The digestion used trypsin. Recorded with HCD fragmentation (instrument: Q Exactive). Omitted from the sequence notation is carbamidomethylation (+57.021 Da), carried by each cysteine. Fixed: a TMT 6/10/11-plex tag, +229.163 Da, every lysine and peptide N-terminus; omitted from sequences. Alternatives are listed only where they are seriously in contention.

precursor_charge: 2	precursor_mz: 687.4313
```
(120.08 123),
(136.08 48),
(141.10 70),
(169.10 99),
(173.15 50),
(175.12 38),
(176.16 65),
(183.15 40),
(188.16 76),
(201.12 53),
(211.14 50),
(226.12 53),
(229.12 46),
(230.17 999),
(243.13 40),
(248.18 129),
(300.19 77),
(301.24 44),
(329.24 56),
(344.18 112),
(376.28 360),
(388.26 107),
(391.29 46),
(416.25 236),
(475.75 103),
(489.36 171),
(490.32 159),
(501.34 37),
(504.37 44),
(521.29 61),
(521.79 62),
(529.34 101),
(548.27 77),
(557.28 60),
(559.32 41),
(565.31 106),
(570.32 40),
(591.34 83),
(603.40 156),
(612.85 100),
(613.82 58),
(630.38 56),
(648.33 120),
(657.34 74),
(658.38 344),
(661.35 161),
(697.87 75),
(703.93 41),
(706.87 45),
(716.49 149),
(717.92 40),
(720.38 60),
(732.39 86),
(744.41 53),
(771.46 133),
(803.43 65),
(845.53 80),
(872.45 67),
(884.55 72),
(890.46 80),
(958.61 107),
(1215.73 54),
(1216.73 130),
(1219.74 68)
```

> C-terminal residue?
It is lysine (K).

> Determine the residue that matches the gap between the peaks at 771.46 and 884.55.
That is a gap of 113.09, so it matches leucine or isoleucine (L/I) (residue mass 113.08).

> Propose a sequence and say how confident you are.
  WLEILNK - 99%

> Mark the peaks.
m/z 376.28: y1
m/z 490.32: y2
m/z 603.40: y3
m/z 716.49: y4
m/z 845.53: y5
m/z 958.61: y6
m/z 416.25: b1
m/z 529.34: b2
m/z 658.38: b3
m/z 771.46: b4
m/z 884.55: b5
m/z 388.26: a1
m/z 501.34: a2
m/z 630.38: a3
m/z 230.17: tag ion

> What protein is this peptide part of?
Rho guanine nucleotide exchange factor 28 (ARHGEF28, Q8N1W1), residues 1054 to 1060.